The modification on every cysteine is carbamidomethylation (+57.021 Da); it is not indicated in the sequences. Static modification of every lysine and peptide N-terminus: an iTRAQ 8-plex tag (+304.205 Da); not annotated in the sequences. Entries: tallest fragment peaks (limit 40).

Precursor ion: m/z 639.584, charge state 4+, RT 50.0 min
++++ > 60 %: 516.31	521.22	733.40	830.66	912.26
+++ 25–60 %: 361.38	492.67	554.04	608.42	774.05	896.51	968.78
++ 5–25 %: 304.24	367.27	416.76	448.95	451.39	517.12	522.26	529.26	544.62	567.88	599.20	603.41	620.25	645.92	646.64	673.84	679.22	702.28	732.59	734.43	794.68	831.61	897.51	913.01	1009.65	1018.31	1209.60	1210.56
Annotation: 304.24 (y2), 361.38 (y3), 367.27 (y6(2+)), 448.95 (y7(2+)), 492.67 (b10(3+)), 516.31 (b11(3+)), 521.22 (y4), 522.26 (y4 iso1), 554.04 (b12(3+)), 567.88 (b7(2+)), 608.42 (b13(3+)), 620.25 (y5), 673.84 (b9(2+)), 679.22 (b15(3+)), 732.59 (b16(3+)), 733.40 (y6), 734.43 (y6 iso1), 774.05 (b11(2+)), 794.68 (b18(3+)), 830.66 (b12(2+)), 896.51 (y7), 897.51 (y7 iso1), 912.26 (b13(2+)), 968.78 (b14(2+)), 1018.31 (b15(2+)), 1209.60 (y10), 1210.56 (y10 iso1)
Interpretation: QHLCGPHLVEALYLVCGER
Chance of being right: 0.99
Modified residues: only the fixed ones; Molecular formula: C105[13C]7H179N32[15N]O31S2; Backbone bonds with an ion: 11 of 18; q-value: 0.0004; Protein match: Insulin-1 (Ins1, P01322); Residues: 28-46; Neutral mass: 2554.307 Da; Order not shown by the fragments: Q1-H7, L8-V9

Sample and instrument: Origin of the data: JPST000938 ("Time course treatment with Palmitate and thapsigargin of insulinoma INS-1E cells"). Organism of origin: Rattus rattus. Sample conditions: material: INS-1E insulinoma cells; strain: INS-1E. Protease for the digest: trypsin. Recorded with CID fragmentation (instrument: LTQ Orbitrap Velos). Expect fragment mass errors of up to 0.5 m/z.